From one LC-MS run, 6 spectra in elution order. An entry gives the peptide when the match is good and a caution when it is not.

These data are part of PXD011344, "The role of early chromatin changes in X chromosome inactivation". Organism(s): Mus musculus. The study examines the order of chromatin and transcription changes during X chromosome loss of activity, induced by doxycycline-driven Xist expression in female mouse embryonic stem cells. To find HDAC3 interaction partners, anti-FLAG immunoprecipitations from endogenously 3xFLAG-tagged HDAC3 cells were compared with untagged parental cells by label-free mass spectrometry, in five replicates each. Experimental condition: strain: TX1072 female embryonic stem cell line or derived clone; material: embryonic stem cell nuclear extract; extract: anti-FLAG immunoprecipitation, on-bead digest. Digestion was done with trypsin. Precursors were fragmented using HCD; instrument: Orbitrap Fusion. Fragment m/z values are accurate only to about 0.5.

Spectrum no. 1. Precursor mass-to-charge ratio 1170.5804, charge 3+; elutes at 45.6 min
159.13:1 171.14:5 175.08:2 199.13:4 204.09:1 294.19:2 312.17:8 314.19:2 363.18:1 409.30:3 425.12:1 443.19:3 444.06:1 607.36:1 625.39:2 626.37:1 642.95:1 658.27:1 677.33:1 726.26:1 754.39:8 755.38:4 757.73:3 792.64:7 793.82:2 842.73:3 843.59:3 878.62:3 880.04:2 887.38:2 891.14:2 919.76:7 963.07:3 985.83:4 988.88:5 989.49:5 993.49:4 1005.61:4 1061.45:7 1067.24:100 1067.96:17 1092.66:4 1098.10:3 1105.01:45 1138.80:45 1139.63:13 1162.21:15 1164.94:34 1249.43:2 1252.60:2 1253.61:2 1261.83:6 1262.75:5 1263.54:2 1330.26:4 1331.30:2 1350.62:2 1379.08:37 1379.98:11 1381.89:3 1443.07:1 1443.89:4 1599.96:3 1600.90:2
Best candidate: TPLPSEEPHQASLSSTLQRPSSLSSQQSWSTR, 90%
PTMs: none; Precursor error: +0.3 ppm; Backbone bonds with an ion: 10 of 31
Ion assignments: y29 3+ 1067.24, y30 3+ 1105.01, y25 2+ 1379.08, prec-H2O 3+ 1164.94, y21 2+ 1162.21, b7 754.39, b3 312.17, y25 3+ 919.76, y23 2+ 1261.83, a2 171.14, b2 199.13, y24 2+ 1330.26, y27 3+ 1005.61, b7 M+1 755.38, b4 409.30, y29 2+ 1599.96, b6 625.39, y1 175.08, y24 3+ 887.38, imm. W 159.13

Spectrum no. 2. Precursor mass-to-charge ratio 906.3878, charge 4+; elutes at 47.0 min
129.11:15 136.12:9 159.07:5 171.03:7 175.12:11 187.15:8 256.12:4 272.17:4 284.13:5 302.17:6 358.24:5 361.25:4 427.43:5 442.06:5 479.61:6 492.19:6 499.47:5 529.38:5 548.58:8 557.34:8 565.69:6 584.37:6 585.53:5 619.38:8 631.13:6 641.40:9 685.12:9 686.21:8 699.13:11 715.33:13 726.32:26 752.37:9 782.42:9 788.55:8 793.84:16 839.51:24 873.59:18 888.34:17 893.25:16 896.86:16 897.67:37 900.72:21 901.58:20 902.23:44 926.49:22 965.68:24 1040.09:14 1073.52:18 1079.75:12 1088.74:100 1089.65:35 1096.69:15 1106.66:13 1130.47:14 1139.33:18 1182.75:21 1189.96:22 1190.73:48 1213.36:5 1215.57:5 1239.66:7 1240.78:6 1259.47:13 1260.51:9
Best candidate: HANM[Oxidation]NMNEDGESTPSSPSEEHTATDNIAFMITK, 70%; HANMNM[Oxidation]NEDGESTPSSPSEEHTATDNIAFMITK, 20%
Positional isomers that this scan does not fully resolve.
Ion assignments, assuming the first: y20 2+ 1088.74, prec-H2O 4+ 902.23, y20 3+ 726.32, y22 2+ 1182.75, y21 2+ 1139.33, b9 1073.52, y1-H2O 129.11, y19 2+ 1040.09, b10 1130.47, b6 715.33, b11 1259.47, y20-H2O 2+ 1079.75, b11 M+1 1260.51, b10 2+ 565.69, y4 492.19, b5 584.37, b6 2+ 358.24, y3 361.25

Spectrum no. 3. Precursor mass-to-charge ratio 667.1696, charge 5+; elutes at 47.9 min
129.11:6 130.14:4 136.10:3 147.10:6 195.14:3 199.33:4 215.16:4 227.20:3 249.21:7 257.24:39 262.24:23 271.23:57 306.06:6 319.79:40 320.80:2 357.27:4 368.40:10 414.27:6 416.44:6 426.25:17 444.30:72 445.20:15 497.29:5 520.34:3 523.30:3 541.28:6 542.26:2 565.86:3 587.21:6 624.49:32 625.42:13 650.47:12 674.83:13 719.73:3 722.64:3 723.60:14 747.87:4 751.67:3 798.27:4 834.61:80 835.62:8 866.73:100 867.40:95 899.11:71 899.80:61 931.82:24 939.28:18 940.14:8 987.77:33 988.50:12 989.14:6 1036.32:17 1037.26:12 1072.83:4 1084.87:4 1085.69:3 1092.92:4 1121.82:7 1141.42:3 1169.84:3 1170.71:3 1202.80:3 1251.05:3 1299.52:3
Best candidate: REGTPPPPPPPRDLTETYKPRPLDPLGPLK, 90%
PTMs: none; Precursor error: +0.8 ppm; Backbone bonds with an ion: 9 of 29
Ion assignments: y23 3+ 866.73, y22 3+ or y8-H2O 834.61, b4 444.30, y24 3+ 899.11, b5 2+ 271.23, b6 2+ 319.79, y6 624.49, b5-H2O 2+ 262.24, b4-H2O 426.25, b4 M+1 445.20, y6 M+1 625.42, b7 2+ 368.40, y1 147.10, b5 541.28, y4 414.27, y3 357.27, imm. Y 136.10, y11 1202.80, b5-H2O 523.30, y23 2+ 1299.52, b5 M+1 542.26

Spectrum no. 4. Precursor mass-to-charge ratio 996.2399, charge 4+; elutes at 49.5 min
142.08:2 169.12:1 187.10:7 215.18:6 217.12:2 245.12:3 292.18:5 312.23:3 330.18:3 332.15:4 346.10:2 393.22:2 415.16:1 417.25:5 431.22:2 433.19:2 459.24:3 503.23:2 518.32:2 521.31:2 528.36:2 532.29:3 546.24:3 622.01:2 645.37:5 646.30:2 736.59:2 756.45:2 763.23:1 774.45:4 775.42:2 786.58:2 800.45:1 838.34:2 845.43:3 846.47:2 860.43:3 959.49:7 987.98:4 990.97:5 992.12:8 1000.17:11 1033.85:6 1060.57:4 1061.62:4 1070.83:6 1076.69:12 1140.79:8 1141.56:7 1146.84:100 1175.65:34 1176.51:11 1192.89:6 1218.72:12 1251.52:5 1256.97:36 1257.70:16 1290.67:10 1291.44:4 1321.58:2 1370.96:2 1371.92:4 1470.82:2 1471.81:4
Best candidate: LTDESPIQENLTEKGNTLPERTSGEPSVNAEIDQNR, 99%
PTMs: none; Precursor error: +2.7 ppm; Backbone bonds with an ion: 17 of 35
Ion assignments: y23 2+ or y34 3+ 1256.97, y32 3+ 1175.65, y33 3+ 1218.72, y29 3+ 1076.69, y18 2+ 1000.17, y35 3+ 1290.67, prec-H2O 4+ 992.12, y8 959.49, a2 187.10, b2 215.18, y22 2+ 1192.89, y3 417.25, y5 645.37, y6 774.45, y25 2+ 1371.92, b3 330.18, b3-H2O 312.23, y7 845.43, b5 546.24, y4 532.29, b4 459.24, y11 2+ 622.01, b5-H2O 528.36, y5 M+1 646.30, b13 1470.82, b25 2+ 1370.96, y6 M+1 775.42, y7 M+1 846.47

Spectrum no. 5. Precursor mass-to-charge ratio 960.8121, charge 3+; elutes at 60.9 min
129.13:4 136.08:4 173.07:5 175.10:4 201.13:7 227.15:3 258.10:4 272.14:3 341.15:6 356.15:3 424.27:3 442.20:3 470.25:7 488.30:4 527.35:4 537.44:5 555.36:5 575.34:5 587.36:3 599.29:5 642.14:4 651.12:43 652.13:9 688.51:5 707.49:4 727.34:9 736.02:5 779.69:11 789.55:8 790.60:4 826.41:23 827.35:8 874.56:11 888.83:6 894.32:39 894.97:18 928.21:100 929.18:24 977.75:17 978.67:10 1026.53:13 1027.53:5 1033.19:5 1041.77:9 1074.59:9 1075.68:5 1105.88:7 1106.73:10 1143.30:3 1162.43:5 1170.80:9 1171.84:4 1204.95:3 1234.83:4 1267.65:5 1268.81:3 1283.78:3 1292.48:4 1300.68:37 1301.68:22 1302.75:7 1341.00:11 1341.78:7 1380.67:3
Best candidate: VTPDQEEQVPSISGLPEEAGELSGGKAR, 99%
PTMs: none; Precursor error: -0.1 ppm; Backbone bonds with an ion: 17 of 27
Ion assignments: y19 2+ 928.21, y13 2+ 651.12, y26 3+ 894.32, y13 1300.68, y13 M+1 1301.68, b17-H2O 2+ 894.97, y20 2+ 977.75, b9 1026.53, y16 2+ 779.69, y26 2+ 1341.00, y9 874.56, y15-H2O 2+ or y15-NH3 2+ 727.34, y23 2+ 1170.80, y21 2+ 1041.77, y11 1074.59, b2 201.13, y5-H2O 470.25, b9 M+1 1027.53, a2 173.07, y11 M+1 1075.68, y7 688.51, y6 575.34, y15 2+ 736.02, y14 2+ 707.49, y25 2+ 1292.48, y5 488.30, y24 2+ 1234.83, y1 175.10

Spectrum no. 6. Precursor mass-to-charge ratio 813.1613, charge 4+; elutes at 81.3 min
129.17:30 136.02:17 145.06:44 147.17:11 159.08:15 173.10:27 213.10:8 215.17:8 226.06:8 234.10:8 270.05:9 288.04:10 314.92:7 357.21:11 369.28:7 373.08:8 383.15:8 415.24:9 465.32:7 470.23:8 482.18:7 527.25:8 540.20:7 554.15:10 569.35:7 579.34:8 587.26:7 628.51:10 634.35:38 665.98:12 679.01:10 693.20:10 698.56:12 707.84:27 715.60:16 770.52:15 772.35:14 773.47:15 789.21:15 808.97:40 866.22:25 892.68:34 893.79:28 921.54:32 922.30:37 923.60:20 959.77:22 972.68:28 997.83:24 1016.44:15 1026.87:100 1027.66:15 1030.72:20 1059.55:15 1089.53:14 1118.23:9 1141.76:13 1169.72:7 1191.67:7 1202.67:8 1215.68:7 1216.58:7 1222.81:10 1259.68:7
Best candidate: TASDLSEDLFKVHDFDVKIDLQVPSSESK, 99%
PTMs: none; Precursor error: +2.2 ppm; Backbone bonds with an ion: 12 of 28
Ion assignments: y27 3+ 1026.87, a2 145.06, prec-H2O 4+ 808.97, y6 634.35, y23 3+ 892.68, y24 3+ 921.54, y1-H2O 129.17, y17 2+ 972.68, b2 173.10, y26 3+ 997.83, y10 1089.53, y12 2+ 665.98, b4-H2O 357.21, y1 147.17, y11 1202.67, y2 234.10, b5-H2O 470.23, b15 3+ 569.35